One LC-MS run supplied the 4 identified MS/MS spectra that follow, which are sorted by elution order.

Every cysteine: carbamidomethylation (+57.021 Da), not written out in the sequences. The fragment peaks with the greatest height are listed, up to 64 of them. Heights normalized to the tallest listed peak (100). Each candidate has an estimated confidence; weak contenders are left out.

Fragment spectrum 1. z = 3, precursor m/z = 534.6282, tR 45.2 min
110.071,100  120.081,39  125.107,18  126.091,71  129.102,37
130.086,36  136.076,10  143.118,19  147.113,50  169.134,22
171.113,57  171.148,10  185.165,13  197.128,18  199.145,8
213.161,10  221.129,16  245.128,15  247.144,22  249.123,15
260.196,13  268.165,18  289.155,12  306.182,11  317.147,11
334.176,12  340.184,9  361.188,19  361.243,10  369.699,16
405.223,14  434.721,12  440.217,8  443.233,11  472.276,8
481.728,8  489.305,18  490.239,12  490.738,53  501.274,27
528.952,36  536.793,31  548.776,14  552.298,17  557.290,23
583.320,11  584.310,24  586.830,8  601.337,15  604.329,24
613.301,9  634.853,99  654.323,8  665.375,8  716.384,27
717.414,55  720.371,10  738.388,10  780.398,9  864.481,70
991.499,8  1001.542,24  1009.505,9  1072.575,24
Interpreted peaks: 147.113 (y1 +K) | 260.196 (y2 +L) | 361.243 (y3 +T) | 489.305 (y4 +Q) | 604.329 (y5 +D) | 717.414 (y6 +I) | 864.481 (y7 +F) | 1001.542 (y8 +H) | 501.274 (y8 2+) | 1072.575 (y9 +A) | 536.793 (y9 2+) | 634.853 (y11 2+ +PV) | 716.384 (y12 2+ +Y) | 171.113 (b1 +(+42.01)-K) | 334.176 (b2 +Y) | 601.337 (b5 +PVA) | 738.388 (b6 +H) | 369.699 (b6 2+) | 443.233 (b7 2+ +F) | 557.290 (b9 2+ +ID) | 129.102 (y1-H2O) | 130.086 (y1-NH3) | 472.276 (y4-NH3) | 317.147 (b2-NH3) | 583.320 (b5-H2O) | 584.310 (b5-NH3) | 361.188 (b6-NH3 2+) | 434.721 (b7-NH3 2+) | 548.776 (b9-NH3 2+) | 143.118 (a1) | 306.182 (a2) | 528.952 (parent-NH3 3+) | 169.134 (int(PV-CO)) | 197.128 (int(PV)) | 268.165 (int(PVA)) | 405.223 (int(PVAH)) | 665.375 (int(PVAHFI)) | 110.071 (imm. H) | 120.081 (imm. F) | 136.076 (imm. Y)
Suggested sequence: (+42.01)-KYPVAHFIDQTLK [0.99]
Molecular formula: C76H116N18O20; Mass error: +0.9 ppm; Share of listed intensity explained: 74%; Bonds covered: 11 of 12; Taxon: Homo sapiens; Observed mass: 1600.863 Da; Stretches of unproven order: P3-V4

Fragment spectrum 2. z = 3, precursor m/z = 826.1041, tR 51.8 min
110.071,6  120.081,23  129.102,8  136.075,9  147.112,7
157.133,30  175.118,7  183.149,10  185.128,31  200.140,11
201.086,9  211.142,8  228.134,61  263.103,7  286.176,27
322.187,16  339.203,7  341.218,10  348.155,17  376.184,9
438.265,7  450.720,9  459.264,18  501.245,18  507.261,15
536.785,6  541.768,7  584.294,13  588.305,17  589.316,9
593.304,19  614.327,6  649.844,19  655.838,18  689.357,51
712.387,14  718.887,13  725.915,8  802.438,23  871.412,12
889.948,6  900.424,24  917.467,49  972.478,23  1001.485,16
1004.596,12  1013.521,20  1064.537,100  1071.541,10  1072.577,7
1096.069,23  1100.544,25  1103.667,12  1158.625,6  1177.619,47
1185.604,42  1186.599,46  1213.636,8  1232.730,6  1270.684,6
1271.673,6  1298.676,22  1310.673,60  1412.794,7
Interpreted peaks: 175.118 (y1 +R) | 459.264 (y4 +GNL) | 588.305 (y5 +E) | 689.357 (y6 +T) | 802.438 (y7 +I) | 917.467 (y8 +D) | 1064.537 (y9 +F) | 1177.619 (y10 +I) | 589.316 (y10 2+) | 185.128 (b2 +AI) | 286.176 (b3 +T) | 1071.541 (b11) | 1185.604 (b12 +N) | 593.304 (b12 2+) | 1298.676 (b13 +I) | 649.844 (b13 2+) | 450.720 (y8-NH3 2+) | 584.294 (b12-H2O 2+) | 157.133 (a2) | 1270.684 (a13) | 200.140 (int(NI-CO)) | 228.134 (int(NI)) | 263.103 (int(FD)) | 341.218 (int(NII)) | 376.184 (int(IFD)) | 110.071 (imm. H) | 120.081 (imm. F) | 1186.599 (b12 iso1)
Suggested sequence: AITPPHPASQANIIFDITEGNLR selected as M+1 [0.90]
Molecular formula: C110H175N31O34; Share of listed intensity explained: 60%; Bonds covered: 12 of 22; Taxon: Homo sapiens; Observed mass: 2475.290 Da (M+1 peak); Stretches of unproven order: A1-I2, P4-A11, G20-L22

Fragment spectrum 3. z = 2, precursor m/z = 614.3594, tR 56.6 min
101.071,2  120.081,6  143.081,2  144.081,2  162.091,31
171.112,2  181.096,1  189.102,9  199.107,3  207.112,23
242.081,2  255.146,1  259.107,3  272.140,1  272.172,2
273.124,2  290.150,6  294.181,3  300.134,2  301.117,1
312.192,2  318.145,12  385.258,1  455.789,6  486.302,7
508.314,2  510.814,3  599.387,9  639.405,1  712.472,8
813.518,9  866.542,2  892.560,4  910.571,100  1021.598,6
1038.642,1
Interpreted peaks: 272.172 (y2 +PR) | 385.258 (y3 +L) | 486.302 (y4 +T) | 599.387 (y5 +L) | 712.472 (y6 +L) | 813.518 (y7 +T) | 910.571 (y8 +P) | 455.789 (y8 2+) | 318.145 (b2 +(+42.01)-FQ) | 255.146 (y2-NH3) | 892.560 (y8-H2O) | 1021.598 (y9-NH3) | 510.814 (y9-H2O 2+) | 300.134 (b2-H2O) | 301.117 (b2-NH3) | 162.091 (a1) | 290.150 (a2) | 171.112 (int(PT-CO)) | 181.096 (int(PT-H2O)) | 199.107 (int(PT)) | 294.181 (int(PTL-H2O)) | 312.192 (int(PTL)) | 639.405 (int(PTLLTL)) | 101.071 (imm. Q) | 120.081 (imm. F)
Suggested sequence: (+42.01)-FQPTLLTLPR [0.99]
Molecular formula: C58H94N14O15; Mass error: +1.6 ppm; Share of listed intensity explained: 82%; Bonds covered: 7 of 9; Taxon: Homo sapiens; Observed mass: 1226.704 Da; Stretches of unproven order: F1-Q2, P9-R10

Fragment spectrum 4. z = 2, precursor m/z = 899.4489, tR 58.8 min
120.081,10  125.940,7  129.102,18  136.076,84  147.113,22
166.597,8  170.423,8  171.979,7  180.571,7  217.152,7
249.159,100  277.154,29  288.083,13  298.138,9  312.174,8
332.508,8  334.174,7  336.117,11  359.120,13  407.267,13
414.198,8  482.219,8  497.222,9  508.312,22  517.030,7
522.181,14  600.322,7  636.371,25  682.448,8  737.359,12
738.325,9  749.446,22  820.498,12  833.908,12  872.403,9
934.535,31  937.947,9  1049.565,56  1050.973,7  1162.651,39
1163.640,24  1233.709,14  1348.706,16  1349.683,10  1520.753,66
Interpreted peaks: 147.113 (y1 +K) | 407.267 (y3 +FI) | 508.312 (y4 +T) | 636.371 (y5 +Q) | 749.446 (y6 +L) | 820.498 (y7 +A) | 934.535 (y8 +N) | 1049.565 (y9 +D) | 1162.651 (y10 +L) | 1348.706 (y12 +DA) | 1520.753 (y14 +GD) | 277.154 (b2 +LY) | 334.174 (b3 +G) | 129.102 (y1-H2O) | 833.908 (y15-NH3 2+) | 249.159 (a2) | 288.083 (int(GDD)) | 336.117 (int(YGD)) | 359.120 (int(GDDA)) | 414.198 (int(ALDN)) | 120.081 (imm. F) | 136.076 (imm. Y)
Suggested sequence: LYGDDALDNALQTFIK selected as M+1 [0.90]
Molecular formula: C81H125N19O27; Share of listed intensity explained: 74%; Bonds covered: 12 of 15; Taxon: Homo sapiens; Observed mass: 1796.883 Da (M+1 peak); Stretches of unproven order: L1-Y2, D5-A6, F14-I15

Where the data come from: Sample species: Homo sapiens. The digestion used trypsin. Spectra were acquired by HCD fragmentation.